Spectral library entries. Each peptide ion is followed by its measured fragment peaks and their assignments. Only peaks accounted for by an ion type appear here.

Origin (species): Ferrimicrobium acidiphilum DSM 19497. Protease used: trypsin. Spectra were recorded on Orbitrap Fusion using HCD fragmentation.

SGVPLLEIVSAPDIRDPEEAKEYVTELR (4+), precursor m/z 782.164
183.149, 7 "internal PL-CO"
211.144, 8 "internal PL"
215.140, 1 "internal LE-CO"
243.134, 3 "internal LE"
244.130, 6 "b3"
288.203, 4 "y2"
324.228, 5 "internal PLL"
356.218, 2 "internal LLE"
453.272, 9 "internal PLLE"
518.296, 2 "y4"
519.291, 2 "y8²⁺"
554.804, 3 "y9²⁺"
566.357, 7 "internal PLLEI"
616.657, 14 "y15³⁺"
619.329, 1 "y10²⁺"
665.425, 6 "internal PLLEIV"
687.351, 3 "y17³⁺"
696.395, 2 "b7"
711.030, 4 "y18³⁺"
721.387, 59 "y25⁴⁺"
721.637, 100 "y25⁴⁺ iso1"
721.886, 62 "y25⁴⁺ iso2"
732.375, 13 "y12²⁺"
740.041, 9 "y19³⁺"
746.154, 3 "y26⁴⁺"
746.404, 4 "y26⁴⁺ iso1"
773.063, 12 "y20³⁺"
780.427, 5 "y6"
810.758, 10 "y21³⁺"
811.092, 17 "y21³⁺ iso1"
853.772, 19 "y22³⁺"
891.467, 24 "y23³⁺"
909.470, 6 "y7"
924.483, 8 "y15²⁺"
929.161, 4 "y24³⁺"
929.495, 8 "y24³⁺ iso1"
961.512, 39 "y25³⁺"
1030.522, 13 "y17²⁺"
1066.041, 6 "y18²⁺"
1109.557, 19 "y19²⁺"
1159.090, 13 "y20²⁺"
1215.630, 5 "y21²⁺"
1280.150, 3 "y22²⁺"
1280.653, 6 "y22²⁺ iso1"
1336.698, 4 "y23²⁺"
ID confidence: high, 99%

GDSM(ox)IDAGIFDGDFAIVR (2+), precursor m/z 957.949
175.118, 11 "y1"
274.187, 12 "y2"
387.270, 15 "y3"
389.116, 22 "b4-H2O"
407.123, 16 "b4"
605.382, 14 "y5"
635.243, 11 "b6"
688.257, 10 "b7-H2O"
706.274, 15 "b7"
763.297, 14 "b8"
777.428, 29 "y7"
892.454, 25 "y8"
1039.526, 100 "y9"
1152.609, 22 "y10"
1209.628, 85 "y11"
1280.661, 41 "y12"
1395.697, 75 "y13"
1508.783, 20 "y14"
ID confidence: high, 99%

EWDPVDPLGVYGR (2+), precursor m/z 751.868
232.143, 4 "y2"
288.135, 13 "a2"
298.119, 21 "b2-H2O"
312.156, 26 "internal DPV"
316.130, 6 "b2"
381.218, 4 "y7²⁺"
395.204, 15 "y3"
413.147, 15 "b3-H2O"
427.183, 10 "internal DPVD"
431.161, 8 "b3"
510.199, 6 "b4-H2O"
536.795, 44 "y10²⁺"
551.294, 13 "y5"
594.307, 10 "y11²⁺"
609.268, 4 "b5-H2O"
664.385, 4 "y6"
761.433, 100 "y7"
876.461, 48 "y8"
975.538, 10 "y9"
1072.582, 100 "y10"
1108.541, 5 "b10"
1187.606, 37 "y11"
ID confidence: high, 99%

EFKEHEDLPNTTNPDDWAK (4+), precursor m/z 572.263
212.104, 9 "internal PN"
249.125, 7 "a2"
327.160, 6 "b5-H2O²⁺"
328.113, 6 "internal PDD"
366.173, 37 "y6²⁺"
404.228, 9 "y3"
505.735, 14 "b8-H2O²⁺"
514.741, 11 "b8²⁺"
519.258, 13 "y4"
554.264, 6 "b9-H2O²⁺"
554.756, 12 "b9-NH3²⁺"
563.270, 13 "b9²⁺"
585.232, 6 "internal PDDWA"
611.282, 15 "b10-H2O²⁺"
620.292, 18 "b10²⁺"
634.289, 13 "y5"
653.304, 21 "b5-H2O"
661.807, 31 "b11-H2O²⁺"
670.810, 13 "b11²⁺"
731.339, 100 "y6"
800.359, 14 "b6"
845.383, 68 "y7"
946.423, 7 "y8"
1010.461, 15 "b8-H2O"
1028.466, 22 "b8"
ID confidence: high, 99%